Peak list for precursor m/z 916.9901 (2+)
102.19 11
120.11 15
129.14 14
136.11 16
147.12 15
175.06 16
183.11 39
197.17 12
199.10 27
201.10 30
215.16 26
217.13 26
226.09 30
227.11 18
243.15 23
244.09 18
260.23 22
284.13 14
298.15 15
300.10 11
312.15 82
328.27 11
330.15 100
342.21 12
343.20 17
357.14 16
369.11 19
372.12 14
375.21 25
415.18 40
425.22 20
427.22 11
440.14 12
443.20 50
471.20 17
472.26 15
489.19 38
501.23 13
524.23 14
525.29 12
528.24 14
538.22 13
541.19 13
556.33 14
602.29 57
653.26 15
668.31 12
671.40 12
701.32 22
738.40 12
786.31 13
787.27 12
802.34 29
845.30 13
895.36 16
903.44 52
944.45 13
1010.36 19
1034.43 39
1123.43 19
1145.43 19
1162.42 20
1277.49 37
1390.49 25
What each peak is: [(330.15, "b3"), (312.15, "b3-H2O"), (602.29, "y5"), (903.44, "y8"), (443.20, "b4"), (415.18, "a4"), (183.11, "b2-H2O"), (1034.43, "y9"), (489.19, "y4"), (1277.49, "y11"), (201.10, "b2"), (802.34, "y7"), (1390.49, "y12"), (375.21, "y3"), (243.15, "y2-NH3"), (701.32, "y6"), (260.23, "y2"), (1162.42, "y10"), (425.22, "b4-H2O"), (1145.43, "y10-NH3"), (471.20, "y4-H2O"), (357.14, "y3-H2O"), (653.26, "b6-H2O"), (147.12, "y1"), (556.33, "b5"), (129.14, "y1-H2O"), (528.24, "a5"), (538.22, "b5-H2O"), (671.40, "b6")]
First choice: LSEILDQMTTVLNDLK - 99%
Modified residues: none
Formula: C79H137N19O28S
Monoisotopic mass: 1831.9601 Da
Matched intensity: 62%
Bond coverage: 14 of 15
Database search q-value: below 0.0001
Observed mass: 1831.966 Da
Order taken from the database: L1-S2

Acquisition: Sample origin: Salmonella phage SPN3US. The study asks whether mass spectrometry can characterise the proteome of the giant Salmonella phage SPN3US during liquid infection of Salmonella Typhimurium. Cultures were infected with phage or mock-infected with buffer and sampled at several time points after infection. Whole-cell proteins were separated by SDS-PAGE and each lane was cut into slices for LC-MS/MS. Conditions of this sample: material: cells; medium: M9CA medium with glucose. Digestion enzyme: trypsin. Spectrometer: Orbitrap Fusion Lumos. Fragments were measured at unit resolution, so match them within 0.5 m/z.